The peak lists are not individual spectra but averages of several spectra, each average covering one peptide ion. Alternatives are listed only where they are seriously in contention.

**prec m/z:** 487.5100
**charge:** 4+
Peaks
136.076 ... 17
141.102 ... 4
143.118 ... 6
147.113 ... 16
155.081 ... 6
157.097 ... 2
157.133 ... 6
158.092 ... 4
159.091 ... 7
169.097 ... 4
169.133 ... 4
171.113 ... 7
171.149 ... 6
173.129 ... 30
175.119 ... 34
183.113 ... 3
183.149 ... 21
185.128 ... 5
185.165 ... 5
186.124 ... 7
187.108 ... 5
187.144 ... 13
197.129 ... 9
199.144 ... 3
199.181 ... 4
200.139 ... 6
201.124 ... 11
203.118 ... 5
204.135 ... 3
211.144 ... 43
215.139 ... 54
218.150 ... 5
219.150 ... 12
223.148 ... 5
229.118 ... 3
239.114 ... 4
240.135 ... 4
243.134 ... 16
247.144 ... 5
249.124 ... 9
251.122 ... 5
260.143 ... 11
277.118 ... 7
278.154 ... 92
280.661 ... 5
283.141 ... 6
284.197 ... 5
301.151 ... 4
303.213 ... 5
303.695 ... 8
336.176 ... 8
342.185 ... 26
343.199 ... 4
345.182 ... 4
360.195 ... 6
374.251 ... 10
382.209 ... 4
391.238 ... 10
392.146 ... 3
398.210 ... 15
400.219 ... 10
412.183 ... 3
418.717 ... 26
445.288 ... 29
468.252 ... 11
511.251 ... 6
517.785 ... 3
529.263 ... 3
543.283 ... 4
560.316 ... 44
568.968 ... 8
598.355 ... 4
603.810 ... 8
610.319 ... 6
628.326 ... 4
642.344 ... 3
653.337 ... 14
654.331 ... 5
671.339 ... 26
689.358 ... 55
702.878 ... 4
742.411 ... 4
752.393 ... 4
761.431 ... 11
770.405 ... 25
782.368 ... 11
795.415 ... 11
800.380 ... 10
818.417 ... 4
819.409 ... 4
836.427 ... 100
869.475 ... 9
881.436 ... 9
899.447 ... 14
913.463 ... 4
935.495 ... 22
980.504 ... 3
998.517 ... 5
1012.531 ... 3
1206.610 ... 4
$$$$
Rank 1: LEN[Deamidated]GKVVGDVVFEDAAKR
Est. probability: 0.99
Mods: deamidation on N3
Calculated monoisotopic mass: 1946.0109 Da
Backbone bonds with an ion: 13 of 17
Protein's organism: Escherichia coli
Assignments:
y7: 836.427
y6: 689.358
a2: 215.139
y5: 560.316
y1: 175.119
y4: 445.288
y7^2: 418.717
y8: 935.495
b2: 243.134
int(VF-CO): 219.150
y8^2: 468.252
int(N[Deamidated]GKV): 400.219
y3: 374.251
int(FE-CO): 249.124
y11^2: 603.810
y16^3: 568.968
y6-H2O^2: 336.176
int(FE): 277.118
int(GK): 186.124
int(AK): 200.139
int(VV-CO): 171.149
y5^2: 280.661
y4^2: 223.148
int(VF): 247.144
y2: 303.213
int(N[Deamidated]GK): 301.151
y13^2: 702.878
y6^2: 345.182
b9: 913.463
y7-H2O M+1: 819.409
y1-NH3: 158.092
y7-H2O: 818.417
y11: 1206.610
b5: 543.283
int(VV): 199.144
int(FED): 392.146
b10: 1012.531
b6: 642.344
y9^2: 517.785
int(VG): 157.097

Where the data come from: Source species: Escherichia coli. Frag. method: HCD.